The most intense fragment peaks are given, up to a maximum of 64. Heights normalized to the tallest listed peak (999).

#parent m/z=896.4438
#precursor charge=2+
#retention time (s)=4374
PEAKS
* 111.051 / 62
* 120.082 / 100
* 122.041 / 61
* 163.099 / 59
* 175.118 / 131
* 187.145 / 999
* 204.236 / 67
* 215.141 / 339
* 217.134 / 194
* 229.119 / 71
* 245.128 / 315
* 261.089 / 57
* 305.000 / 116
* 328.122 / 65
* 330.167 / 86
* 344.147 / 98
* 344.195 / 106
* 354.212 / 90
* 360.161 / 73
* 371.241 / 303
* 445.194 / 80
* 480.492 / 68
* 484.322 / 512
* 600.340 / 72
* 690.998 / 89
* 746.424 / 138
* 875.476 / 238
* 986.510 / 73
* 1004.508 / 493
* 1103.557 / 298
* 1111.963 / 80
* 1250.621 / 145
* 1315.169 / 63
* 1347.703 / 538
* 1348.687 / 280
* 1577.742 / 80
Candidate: TLDDPFVEEFDLPVR
Estimated probability: 99%
Chemical formula: C82H122N18O27
Calculated monoisotopic mass: 1790.8727 Da
Precursor error: +0.2 ppm
Explained intensity: 82%
Bond coverage: 11 of 14
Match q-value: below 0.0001
Order taken from the database: T1-L2, F10-D11, P13-V14
Marked peaks:
y(1): 175.118
y(3): 371.241
y(4): 484.322
y(6): 746.424
y(7): 875.476
y(8): 1004.508
y(9): 1103.557
y(10): 1250.621
y(11): 1347.703
y(13): 1577.742
b(2): 215.141
b(3): 330.167
b(4): 445.194
y(3)-NH3: 354.212
y(8)-H2O: 986.510
a(2): 187.145
PF-CO internal: 217.134
LD internal: 229.119
PF internal: 245.128
LDD internal: 344.147
PFV internal: 344.195
imm F: 120.082

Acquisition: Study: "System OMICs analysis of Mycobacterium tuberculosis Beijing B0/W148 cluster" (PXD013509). Material from Mycobacterium tuberculosis was analysed. Recorded for this sample: material: cells; medium: Middlebrook 7H9 with OADC; extract: whole-cell lysate, in-gel trypsin digest. Digestion: trypsin. Which instrument? Q Exactive.